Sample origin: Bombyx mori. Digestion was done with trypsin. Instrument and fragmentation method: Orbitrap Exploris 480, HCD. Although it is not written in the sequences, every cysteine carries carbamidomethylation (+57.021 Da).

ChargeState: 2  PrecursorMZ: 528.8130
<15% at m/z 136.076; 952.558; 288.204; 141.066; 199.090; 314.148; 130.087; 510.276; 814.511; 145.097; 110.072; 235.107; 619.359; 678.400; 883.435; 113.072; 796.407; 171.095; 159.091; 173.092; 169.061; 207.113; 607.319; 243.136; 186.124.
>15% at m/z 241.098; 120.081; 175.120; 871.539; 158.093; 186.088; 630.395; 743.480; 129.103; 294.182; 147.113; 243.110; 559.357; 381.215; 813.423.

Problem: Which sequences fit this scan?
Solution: NAGALASLLAR, probability 0.98

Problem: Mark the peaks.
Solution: 175.12 (y1), 871.54 (y9), 158.09 (a2), 186.09 (b2), 630.40 (y6), 743.48 (y7), 243.11 (b3), 559.36 (y5), 314.15 (b4), 814.51 (y8), 169.06 (b2-NH3)

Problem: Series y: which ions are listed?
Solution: y1, y5, y6, y7, y8 and y9.

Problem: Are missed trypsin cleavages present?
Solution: None.

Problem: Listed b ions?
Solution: b2, b3 and b4.

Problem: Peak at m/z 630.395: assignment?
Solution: For m/z 630.395, the assignment is y6: the last 6 residues (ASLLAR), charge 1+.